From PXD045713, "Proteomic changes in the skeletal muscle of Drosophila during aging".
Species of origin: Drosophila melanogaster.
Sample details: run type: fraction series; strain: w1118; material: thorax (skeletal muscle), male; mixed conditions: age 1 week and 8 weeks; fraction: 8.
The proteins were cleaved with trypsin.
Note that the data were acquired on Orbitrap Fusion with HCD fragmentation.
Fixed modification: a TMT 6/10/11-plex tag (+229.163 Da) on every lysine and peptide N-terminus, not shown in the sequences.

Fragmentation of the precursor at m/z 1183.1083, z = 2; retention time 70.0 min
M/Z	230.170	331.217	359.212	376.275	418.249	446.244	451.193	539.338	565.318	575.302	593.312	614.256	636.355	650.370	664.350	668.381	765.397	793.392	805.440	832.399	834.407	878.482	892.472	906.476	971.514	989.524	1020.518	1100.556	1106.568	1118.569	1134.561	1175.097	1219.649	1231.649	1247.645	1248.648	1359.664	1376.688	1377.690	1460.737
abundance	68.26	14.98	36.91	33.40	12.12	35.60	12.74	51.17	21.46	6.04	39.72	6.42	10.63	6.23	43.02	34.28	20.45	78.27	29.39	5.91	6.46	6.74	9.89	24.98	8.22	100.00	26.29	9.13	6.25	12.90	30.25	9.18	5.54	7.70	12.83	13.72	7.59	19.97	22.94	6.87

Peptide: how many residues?
Residue count: 16.

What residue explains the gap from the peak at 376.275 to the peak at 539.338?
Here the gap is 163.063, a match for tyrosine (Y) with its residue mass of 163.063.

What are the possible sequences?
ESFAELNNLEPSHEYK (firm)

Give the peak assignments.
intact tag (230.17), a1 (331.22), b1 (359.21), y1 (376.28), a2 (418.25), b2 (446.24), internal EPSH (451.19), y2 (539.34), a3 (565.32), b3-H2O (575.30), b3 (593.31), internal PSHEY (614.26), a4 (636.36), y3-H2O (650.37), b4 (664.35), y3 (668.38), a5 (765.40), b5 (793.39), y4 (805.44), a6 (878.48), y5 (892.47), b6 (906.48), y6-H2O (971.51), y6 (989.52), b7 (1020.52), y7-H2O (1100.56), a8 (1106.57), y7 (1118.57), b8 (1134.56), a9 (1219.65), y8 (1231.65), b9 (1247.65), b9 iso1 (1248.65), b10-NH3 (1359.66), b10 (1376.69), b10 iso1 (1377.69)

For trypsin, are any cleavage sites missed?
Zero.

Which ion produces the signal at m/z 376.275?
The ion y1 accounts for m/z 376.275: the last residue (K), charge 1+.